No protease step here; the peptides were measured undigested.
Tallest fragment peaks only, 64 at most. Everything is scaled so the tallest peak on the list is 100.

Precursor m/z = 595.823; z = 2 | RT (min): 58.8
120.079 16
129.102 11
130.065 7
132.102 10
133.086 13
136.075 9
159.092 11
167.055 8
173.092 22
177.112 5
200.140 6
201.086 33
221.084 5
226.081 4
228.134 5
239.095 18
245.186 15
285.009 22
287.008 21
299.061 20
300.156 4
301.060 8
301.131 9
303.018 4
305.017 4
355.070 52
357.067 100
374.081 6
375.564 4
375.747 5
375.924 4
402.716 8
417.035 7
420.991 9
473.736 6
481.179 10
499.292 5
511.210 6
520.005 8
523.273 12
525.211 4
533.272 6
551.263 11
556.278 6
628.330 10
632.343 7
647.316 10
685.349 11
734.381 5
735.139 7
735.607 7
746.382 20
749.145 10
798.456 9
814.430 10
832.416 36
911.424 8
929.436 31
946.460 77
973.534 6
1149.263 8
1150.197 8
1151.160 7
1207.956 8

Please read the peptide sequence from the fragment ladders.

The precursor at m/z 595.823, charge 2+, has a neutral mass of 1189.631 Da.

b series, read from the N-terminus, beginning at a proton (1.007):
b2 201.086: +200.079 = maybe A + E, or C + P; order not shown
b3 300.156: +99.070 = V
b5 499.292: +199.136 = maybe A + K; order not shown
b6 628.330: +129.038 = E
b7 685.349: +57.019 = G
b8 832.416: +147.067 = F
b9 946.460: +114.044 = N
Whole peptide (MH+, less water) minus the last b ion: 226.17 = a mass that would fit L/I + L/I

What the steps support is <200.079>V<199.136>EGFN<226.17>; they leave the rest open.

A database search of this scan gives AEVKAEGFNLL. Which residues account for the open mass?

The gap of 200.079 is AE, calculated 200.080.
The gap of 199.136 is KA, calculated 199.132.
The gap of 226.17 is LL, calculated 226.168.
Total: 1189.634 Da calculated, 1189.631 Da from the precursor.

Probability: 0.99
Assigned peaks: 132.102 (y1) | 245.186 (y2) | 201.086 (b2) | 300.156 (b3) | 499.292 (b5) | 628.330 (b6) | 685.349 (b7) | 832.416 (b8) | 946.460 (b9) | 473.736 (b9^2) | 746.382 (y7-NH3) | 973.534 (y9-NH3) | 929.436 (b9-NH3) | 173.092 (a2) | 120.079 (imm. F)